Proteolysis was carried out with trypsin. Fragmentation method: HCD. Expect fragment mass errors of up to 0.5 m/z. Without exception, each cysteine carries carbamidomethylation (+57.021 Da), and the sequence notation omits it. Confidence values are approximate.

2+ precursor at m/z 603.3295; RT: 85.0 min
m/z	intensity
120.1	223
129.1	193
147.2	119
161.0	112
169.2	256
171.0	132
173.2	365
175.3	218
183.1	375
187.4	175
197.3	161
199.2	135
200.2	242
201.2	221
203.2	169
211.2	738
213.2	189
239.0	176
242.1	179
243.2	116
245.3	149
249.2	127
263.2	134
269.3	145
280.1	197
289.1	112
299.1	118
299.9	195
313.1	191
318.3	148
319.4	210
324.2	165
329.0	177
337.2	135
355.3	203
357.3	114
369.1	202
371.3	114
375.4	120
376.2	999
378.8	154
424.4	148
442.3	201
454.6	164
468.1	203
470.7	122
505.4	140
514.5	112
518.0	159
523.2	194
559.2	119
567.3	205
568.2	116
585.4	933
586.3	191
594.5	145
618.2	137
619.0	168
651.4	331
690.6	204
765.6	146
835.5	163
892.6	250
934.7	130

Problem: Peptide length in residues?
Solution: Residues: 13.

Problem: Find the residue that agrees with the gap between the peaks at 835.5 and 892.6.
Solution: Delta = 57.1; match: glycine (G) (residue mass 57.0).

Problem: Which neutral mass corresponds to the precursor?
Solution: That works out to 1204.644 Da: (m/z − 1.00728) × 2.

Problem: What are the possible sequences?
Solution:
1) SLIGAIGAGFDGK (confidence 0.99)

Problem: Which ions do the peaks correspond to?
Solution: F immonium (120.1), y(1) (147.2), a(2) (173.2), b(2)-H2O (183.1), b(2) (201.2), b(4) (371.3), b(5)-H2O (424.4), b(5) (442.3), y(5)-H2O (505.4), y(5) (523.2), y(7) (651.4), y(9) (835.5), y(10) (892.6)

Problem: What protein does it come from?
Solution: DNA topoisomerase (ATP-hydrolyzing) (DR_0906, Q9RVW5), residues 488 to 500.